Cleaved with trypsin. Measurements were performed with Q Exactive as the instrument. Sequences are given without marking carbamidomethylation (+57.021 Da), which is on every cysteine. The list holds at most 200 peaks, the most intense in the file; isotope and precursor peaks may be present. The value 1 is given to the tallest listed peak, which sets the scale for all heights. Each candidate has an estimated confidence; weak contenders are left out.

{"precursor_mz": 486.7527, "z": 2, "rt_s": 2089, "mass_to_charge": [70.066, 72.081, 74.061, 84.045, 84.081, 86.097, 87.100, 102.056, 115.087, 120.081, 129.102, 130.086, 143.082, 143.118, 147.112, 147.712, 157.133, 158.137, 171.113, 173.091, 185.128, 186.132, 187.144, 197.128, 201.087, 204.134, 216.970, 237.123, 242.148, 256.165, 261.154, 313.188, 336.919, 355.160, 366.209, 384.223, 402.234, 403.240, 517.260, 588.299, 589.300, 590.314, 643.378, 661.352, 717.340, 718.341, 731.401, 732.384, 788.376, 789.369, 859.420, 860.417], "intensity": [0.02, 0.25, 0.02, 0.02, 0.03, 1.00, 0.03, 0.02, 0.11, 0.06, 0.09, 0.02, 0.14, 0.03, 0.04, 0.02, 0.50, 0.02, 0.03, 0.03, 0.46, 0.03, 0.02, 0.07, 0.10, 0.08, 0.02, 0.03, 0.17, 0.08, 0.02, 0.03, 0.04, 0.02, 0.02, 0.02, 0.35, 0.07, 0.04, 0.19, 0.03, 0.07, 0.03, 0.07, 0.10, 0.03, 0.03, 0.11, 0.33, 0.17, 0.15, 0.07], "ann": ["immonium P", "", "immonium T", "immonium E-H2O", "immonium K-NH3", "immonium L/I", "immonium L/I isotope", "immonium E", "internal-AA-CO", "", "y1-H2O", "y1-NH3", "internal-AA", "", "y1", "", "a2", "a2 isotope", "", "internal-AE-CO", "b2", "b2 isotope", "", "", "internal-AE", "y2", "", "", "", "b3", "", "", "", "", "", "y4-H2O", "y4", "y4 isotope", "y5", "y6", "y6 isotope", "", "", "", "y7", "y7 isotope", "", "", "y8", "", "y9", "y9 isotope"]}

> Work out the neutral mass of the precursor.
It comes to 971.491 Da, via (m/z − 1.00728) × 2.

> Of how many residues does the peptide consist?
The peptide has 10 residues.

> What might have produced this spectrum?
LAAEADPTGK
Confidence: high, 99%

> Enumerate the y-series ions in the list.
y1, y2, y4, y5, y6, y7, y8 and y9.

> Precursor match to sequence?
-1.6 ppm, based on a calculated m/z of 486.7535.

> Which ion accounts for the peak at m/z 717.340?
The annotation at m/z 717.340 is y7, which stands for the last 7 residues (EADPTGK), charge 1+.